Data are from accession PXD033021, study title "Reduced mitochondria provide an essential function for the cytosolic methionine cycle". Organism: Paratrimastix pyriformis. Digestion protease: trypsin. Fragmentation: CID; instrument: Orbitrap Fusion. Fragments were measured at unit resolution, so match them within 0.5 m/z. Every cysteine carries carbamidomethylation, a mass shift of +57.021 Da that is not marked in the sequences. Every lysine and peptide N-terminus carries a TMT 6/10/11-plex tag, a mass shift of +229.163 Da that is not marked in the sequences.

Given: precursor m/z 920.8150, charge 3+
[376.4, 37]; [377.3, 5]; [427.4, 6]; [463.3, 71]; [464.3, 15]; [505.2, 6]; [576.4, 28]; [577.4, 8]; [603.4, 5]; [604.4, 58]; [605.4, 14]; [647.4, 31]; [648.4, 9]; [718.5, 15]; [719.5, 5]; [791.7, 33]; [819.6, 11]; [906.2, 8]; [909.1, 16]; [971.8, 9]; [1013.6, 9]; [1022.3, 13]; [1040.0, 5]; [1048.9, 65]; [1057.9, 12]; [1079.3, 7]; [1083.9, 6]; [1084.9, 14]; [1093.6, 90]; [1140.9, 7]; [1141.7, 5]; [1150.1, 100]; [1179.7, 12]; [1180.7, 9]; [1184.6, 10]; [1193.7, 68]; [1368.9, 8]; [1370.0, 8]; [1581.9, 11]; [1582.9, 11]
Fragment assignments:
376.4: y1
377.3: y1+i
463.3: y2
464.3: y2+i
505.2: b3
576.4: y3
577.4: y3+i
603.4: b10(2+)
604.4: b4
605.4: b4+i
647.4: y4
648.4: y4+i
718.5: y5
719.5: y5+i
791.7: b13(2+)
819.6: y6
906.2: b15(2+)
971.8: b16(2+)
1022.3: b17(2+)
1057.9: b18(2+)
1079.3: y18(2+)
1083.9: b19-H2O(2+)
1179.7: y9
1180.7: y9+i
1368.9: b11
1370.0: b11+i
1581.9: b13
1582.9: b13+i
Possible sequences:
1. AGFVPSTTNTYNVNDMTAAISK (highly likely)
Elemental formula: C115[13C]8H196N28[15N]2O39S
Calculated monoisotopic mass: 2759.4206 Da
Mass error: +0.9 ppm
Explained intensity: 54%
Cleavages seen: 12 of 21
Precursor neutral mass: 2759.423 Da
Order not fixed by the main ion series: A1-F3, P5-T10, N12-V13, N14-D15